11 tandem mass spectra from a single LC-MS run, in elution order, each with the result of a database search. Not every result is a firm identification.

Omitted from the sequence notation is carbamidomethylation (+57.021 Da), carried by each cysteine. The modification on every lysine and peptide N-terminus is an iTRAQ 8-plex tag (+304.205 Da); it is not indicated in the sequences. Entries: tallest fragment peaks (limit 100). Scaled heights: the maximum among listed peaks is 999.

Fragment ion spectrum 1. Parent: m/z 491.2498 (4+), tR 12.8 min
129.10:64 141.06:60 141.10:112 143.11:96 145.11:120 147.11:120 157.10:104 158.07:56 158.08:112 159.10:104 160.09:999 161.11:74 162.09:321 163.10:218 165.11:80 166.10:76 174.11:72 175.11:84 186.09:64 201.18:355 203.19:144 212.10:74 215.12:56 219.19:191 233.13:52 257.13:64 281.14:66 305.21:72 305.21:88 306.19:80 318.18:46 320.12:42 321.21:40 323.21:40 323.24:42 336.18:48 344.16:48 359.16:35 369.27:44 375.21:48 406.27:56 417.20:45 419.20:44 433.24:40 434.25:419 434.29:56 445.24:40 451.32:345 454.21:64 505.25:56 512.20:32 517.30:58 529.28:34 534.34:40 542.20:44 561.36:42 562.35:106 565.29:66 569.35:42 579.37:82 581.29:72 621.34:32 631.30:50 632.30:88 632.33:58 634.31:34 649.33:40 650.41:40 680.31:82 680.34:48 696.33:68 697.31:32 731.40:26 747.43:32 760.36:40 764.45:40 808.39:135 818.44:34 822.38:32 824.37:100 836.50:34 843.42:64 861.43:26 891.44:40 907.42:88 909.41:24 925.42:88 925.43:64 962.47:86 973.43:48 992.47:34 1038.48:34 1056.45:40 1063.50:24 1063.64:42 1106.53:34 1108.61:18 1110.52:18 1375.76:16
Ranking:
* EM(ox)DQTMAANAQK - medium
* EMDQTM(ox)AANAQK - very low
Too few site-determining ions to place the modification firmly.
Source protein: UMP-CMP kinase (Cmpk1, Q9DBP5)
Species: Mus musculus
Observed mass: 1960.970 Da
Peak annotations (first sequence): a1 at 406.27, b1 at 434.25, y1-NH3 at 434.29, y6-NH3²⁺ at 445.24, y1 at 451.32, y2-H2O at 561.36, y2-NH3 at 562.35, y2 at 579.37, b2 at 581.29, y3 at 650.41, y4-NH3 at 747.43, y4 at 764.45, b4 at 824.37, b5-H2O at 907.42, b5 at 925.42, b6 at 1056.45, b7-CH4SO at 1063.50

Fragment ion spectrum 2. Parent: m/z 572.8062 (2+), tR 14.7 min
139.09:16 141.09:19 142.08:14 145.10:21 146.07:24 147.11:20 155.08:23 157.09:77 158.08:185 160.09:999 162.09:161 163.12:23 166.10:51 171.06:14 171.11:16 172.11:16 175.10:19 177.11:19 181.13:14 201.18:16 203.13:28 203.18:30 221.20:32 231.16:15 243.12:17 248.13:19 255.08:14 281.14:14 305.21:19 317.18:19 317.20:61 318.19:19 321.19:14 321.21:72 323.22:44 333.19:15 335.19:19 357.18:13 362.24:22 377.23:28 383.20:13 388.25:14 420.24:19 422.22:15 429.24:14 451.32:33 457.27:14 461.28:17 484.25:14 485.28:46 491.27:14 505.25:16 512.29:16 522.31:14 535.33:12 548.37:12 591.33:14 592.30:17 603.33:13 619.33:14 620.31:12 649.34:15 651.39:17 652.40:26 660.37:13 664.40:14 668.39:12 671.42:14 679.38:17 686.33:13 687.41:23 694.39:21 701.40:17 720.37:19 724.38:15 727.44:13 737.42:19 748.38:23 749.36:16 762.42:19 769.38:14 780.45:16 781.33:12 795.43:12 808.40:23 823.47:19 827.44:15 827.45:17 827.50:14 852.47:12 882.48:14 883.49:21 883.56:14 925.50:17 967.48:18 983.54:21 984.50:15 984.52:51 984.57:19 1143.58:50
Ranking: none found
Observed mass: 1143.598 Da

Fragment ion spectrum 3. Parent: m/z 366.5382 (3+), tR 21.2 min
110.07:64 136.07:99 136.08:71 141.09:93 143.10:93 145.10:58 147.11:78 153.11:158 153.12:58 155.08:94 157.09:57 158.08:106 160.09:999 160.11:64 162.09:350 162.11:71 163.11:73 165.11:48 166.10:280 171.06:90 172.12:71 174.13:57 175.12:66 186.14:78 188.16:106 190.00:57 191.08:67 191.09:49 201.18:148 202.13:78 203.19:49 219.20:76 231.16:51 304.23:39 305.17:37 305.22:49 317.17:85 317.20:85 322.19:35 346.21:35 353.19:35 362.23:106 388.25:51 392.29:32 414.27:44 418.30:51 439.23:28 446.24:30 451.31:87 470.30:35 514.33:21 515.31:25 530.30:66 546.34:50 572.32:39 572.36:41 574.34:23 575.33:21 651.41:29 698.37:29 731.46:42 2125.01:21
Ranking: unidentified
Observed mass: 1096.593 Da

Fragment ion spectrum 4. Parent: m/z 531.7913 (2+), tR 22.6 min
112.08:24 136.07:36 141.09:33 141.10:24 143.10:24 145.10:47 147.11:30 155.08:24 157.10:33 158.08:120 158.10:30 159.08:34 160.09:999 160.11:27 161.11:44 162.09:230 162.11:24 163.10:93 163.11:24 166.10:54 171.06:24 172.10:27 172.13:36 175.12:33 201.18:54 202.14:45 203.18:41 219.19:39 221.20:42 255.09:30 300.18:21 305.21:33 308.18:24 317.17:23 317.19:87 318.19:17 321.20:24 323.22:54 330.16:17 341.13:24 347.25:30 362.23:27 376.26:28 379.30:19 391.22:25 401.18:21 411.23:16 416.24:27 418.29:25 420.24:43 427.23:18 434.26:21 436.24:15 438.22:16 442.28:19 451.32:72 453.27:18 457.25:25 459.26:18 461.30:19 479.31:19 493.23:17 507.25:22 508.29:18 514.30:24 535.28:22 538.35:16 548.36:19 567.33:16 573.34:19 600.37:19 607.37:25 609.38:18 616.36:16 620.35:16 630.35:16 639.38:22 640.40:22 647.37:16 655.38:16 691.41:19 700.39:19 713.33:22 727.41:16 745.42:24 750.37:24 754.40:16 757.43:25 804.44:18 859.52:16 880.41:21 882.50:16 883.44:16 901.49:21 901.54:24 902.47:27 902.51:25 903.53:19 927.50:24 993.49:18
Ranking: none found
Observed mass: 1061.568 Da

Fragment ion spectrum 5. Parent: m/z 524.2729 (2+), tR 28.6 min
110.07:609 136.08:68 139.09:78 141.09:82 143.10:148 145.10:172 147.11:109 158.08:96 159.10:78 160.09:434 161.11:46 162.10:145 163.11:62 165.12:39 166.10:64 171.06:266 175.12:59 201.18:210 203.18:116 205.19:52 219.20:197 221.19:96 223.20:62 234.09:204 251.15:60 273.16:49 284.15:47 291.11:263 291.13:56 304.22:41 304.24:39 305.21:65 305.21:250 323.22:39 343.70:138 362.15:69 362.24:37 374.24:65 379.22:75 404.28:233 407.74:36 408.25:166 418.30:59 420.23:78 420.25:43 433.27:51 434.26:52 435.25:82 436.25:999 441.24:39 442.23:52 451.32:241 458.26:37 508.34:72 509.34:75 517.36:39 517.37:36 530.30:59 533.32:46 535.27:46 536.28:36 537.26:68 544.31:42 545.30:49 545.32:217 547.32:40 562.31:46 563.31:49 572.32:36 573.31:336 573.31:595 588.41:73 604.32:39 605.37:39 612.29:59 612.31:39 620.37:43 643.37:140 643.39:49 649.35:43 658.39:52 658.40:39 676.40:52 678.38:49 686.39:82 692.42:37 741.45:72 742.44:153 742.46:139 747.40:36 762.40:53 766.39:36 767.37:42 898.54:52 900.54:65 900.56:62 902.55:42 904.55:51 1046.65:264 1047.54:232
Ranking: unknown
Observed mass: 1046.531 Da

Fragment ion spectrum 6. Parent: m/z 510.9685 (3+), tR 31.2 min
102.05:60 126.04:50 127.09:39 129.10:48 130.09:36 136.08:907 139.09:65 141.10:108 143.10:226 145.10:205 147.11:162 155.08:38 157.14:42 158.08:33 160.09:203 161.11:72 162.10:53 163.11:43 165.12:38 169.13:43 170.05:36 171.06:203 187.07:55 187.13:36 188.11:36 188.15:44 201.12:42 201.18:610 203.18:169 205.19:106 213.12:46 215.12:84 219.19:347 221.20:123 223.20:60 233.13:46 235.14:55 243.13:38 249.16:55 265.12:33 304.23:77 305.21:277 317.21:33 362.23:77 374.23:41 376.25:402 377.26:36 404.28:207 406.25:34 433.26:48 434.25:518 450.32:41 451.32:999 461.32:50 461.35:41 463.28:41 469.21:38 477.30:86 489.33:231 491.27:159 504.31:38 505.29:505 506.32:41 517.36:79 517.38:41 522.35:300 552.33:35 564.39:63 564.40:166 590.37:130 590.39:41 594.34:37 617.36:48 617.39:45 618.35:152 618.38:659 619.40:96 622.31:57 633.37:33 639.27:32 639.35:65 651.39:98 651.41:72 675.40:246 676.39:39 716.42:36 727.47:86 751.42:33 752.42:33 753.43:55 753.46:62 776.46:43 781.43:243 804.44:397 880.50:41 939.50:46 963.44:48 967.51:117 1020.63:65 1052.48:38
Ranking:
* EALGEYLK - fairly high
Calculated monoisotopic mass: 1529.8915 Da
Explained intensity: 41%
Source protein: Activator of 90 kDa heat shock protein ATPase homolog 2 (Ahsa2, Q8N9S3)
Species: Mus musculus
Observed mass: 1529.884 Da
Order not fixed by the main ion series: none
Peak annotations: Imm-E at 102.05, Imm-Y at 136.08, intact tag at 305.21, b1 at 434.25, y1 at 451.32, a2 at 477.30, b2 at 505.29, y2 at 564.40, a3 at 590.37, b3 at 618.38, b4 at 675.40, y3 at 727.47, b5 at 804.44, a6 at 939.50, b6 at 967.51

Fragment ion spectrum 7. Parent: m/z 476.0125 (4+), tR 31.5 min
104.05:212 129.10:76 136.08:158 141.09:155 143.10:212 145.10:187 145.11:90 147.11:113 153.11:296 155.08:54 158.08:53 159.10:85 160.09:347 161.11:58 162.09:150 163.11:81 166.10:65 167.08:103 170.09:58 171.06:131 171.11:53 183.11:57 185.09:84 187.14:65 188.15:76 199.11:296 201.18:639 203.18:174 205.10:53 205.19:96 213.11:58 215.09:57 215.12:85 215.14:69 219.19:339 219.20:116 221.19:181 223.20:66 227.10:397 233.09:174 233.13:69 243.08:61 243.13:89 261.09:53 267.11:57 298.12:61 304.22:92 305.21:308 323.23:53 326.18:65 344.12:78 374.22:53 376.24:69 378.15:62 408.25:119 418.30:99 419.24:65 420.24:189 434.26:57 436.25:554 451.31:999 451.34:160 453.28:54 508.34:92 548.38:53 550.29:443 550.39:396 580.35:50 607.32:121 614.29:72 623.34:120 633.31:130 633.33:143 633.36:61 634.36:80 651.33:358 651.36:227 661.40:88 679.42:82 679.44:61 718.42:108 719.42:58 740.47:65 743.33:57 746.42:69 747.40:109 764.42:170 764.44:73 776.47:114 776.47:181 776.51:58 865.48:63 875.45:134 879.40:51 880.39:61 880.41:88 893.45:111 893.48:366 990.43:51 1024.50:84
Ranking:
* MNTLEMTPEVK - high
Calculated monoisotopic mass: 1900.0259 Da
Explained intensity: 35%
Source protein: Heme oxygenase 1 (Hmox1, P14901)
Species: Mus musculus
Observed mass: 1900.021 Da
Order not fixed by the main ion series: none
Peak annotations: Imm-M at 104.05, intact tag at 305.21, a1 at 408.25, b1 at 436.25, y1 at 451.31, b2 at 550.29, y2 at 550.39, a3 at 623.34, b3-H2O at 633.33, b3 at 651.33, y3-H2O at 661.40, y3 at 679.42, b4-H2O at 746.42, b4-NH3 at 747.40, b4 at 764.42, y4 at 776.47, b5-H2O at 875.45, b5 at 893.48, b6 at 1024.50

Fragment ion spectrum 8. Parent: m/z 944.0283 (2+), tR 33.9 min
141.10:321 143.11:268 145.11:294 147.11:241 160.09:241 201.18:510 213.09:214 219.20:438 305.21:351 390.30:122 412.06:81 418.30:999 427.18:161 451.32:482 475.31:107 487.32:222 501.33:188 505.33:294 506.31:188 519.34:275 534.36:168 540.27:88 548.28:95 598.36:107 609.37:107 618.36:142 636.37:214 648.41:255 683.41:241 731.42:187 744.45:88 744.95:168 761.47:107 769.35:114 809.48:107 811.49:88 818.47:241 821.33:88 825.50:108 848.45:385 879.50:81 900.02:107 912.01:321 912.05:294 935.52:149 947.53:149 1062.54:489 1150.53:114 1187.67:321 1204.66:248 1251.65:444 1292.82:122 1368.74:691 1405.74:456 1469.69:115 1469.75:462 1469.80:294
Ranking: not identified
Observed mass: 1886.042 Da

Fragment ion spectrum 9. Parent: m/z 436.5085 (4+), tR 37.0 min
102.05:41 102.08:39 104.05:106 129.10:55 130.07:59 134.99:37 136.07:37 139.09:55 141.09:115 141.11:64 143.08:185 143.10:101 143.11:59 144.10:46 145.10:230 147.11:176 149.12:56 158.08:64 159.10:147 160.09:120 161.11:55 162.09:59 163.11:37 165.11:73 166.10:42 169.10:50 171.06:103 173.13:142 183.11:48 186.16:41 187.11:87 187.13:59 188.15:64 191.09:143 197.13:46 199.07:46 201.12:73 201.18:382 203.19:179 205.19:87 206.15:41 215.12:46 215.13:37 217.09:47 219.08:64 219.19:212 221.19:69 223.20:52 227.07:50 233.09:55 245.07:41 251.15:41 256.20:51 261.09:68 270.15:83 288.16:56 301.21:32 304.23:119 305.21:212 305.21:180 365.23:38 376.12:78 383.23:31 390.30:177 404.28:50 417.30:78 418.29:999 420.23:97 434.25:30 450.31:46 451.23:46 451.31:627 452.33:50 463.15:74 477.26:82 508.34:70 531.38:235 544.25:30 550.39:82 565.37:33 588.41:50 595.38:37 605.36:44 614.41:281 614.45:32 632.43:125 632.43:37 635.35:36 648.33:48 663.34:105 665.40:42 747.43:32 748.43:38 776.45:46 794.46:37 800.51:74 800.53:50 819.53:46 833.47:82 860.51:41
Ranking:
* IITVSMEDVK - medium
Observed mass: 1742.005 Da
Peak annotations: Imm-M at 104.05, TVS-H2O internal at 270.15, TVS internal at 288.16, intact tag at 305.21, MED internal at 376.12, a1 at 390.30, b1 at 418.29, y1 at 451.31, SMED internal at 463.15, b2 at 531.38, y2 at 550.39, b3-H2O at 614.41, b3 at 632.43, y4-H2O at 776.45, y4 at 794.46, b5-H2O at 800.51

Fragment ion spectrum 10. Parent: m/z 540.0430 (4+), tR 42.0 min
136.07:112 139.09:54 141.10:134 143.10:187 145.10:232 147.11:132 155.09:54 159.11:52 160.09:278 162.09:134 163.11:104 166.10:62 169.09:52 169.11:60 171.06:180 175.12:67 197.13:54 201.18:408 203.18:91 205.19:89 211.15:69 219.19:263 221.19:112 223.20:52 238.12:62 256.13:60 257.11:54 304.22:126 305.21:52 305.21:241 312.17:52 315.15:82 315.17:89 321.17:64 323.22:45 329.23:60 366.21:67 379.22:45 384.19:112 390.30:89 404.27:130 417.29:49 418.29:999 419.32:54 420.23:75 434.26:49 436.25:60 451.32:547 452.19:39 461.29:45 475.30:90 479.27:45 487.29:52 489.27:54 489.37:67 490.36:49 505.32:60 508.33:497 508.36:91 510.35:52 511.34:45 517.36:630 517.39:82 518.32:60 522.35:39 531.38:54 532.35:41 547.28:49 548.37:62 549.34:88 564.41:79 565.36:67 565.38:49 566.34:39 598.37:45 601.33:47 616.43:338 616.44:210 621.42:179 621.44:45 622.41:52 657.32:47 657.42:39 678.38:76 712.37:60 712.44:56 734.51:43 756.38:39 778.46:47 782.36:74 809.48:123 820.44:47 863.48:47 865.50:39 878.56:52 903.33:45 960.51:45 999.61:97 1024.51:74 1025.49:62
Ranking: no confident match
Observed mass: 2156.143 Da

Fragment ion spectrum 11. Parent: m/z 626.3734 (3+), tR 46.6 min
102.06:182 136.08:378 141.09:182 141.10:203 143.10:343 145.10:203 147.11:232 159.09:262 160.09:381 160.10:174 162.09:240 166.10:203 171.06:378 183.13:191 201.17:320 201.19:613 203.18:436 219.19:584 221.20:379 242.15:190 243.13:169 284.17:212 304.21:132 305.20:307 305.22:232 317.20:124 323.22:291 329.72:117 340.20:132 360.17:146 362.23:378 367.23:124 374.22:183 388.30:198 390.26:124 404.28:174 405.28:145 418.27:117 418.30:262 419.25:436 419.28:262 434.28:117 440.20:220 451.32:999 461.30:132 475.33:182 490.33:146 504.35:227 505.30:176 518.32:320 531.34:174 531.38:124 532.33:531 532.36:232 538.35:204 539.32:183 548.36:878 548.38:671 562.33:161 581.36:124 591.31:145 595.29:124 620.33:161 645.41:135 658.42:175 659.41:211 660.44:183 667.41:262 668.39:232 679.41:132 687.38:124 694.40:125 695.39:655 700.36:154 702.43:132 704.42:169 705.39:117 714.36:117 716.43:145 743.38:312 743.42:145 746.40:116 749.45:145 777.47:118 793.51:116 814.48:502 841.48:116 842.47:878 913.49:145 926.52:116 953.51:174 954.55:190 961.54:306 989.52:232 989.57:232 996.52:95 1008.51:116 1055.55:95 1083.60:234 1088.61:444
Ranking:
* GIGYFFVLQPK - fairly high
Calculated monoisotopic mass: 1876.1072 Da
Explained intensity: 30%
Source protein: A disintegrin and metalloproteinase with thrombospondin motifs 1 (Adamts1, P97857)
Species: Mus musculus
Observed mass: 1876.098 Da
Order not fixed by the main ion series: I2-G3, L8-Q9
Peak annotations: Imm-Y at 136.08, b1 at 362.23, y1 at 451.32, a3 at 504.35, y6²⁺ at 518.32, y2-NH3 at 531.34, b3 at 532.33, y2 at 548.36, y3-H2O at 658.42, y3-NH3 at 659.41, b4 at 695.39, a5 at 814.48, b5 at 842.47, a6 at 961.54, b6 at 989.52, b7 at 1088.61

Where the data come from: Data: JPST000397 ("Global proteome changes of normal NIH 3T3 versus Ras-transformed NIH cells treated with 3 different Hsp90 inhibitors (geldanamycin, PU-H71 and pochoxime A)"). Sample origin: Mus musculus. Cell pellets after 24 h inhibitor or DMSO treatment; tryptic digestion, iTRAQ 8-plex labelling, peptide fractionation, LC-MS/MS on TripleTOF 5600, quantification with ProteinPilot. Digested with trypsin. Measured on TripleTOF 5600.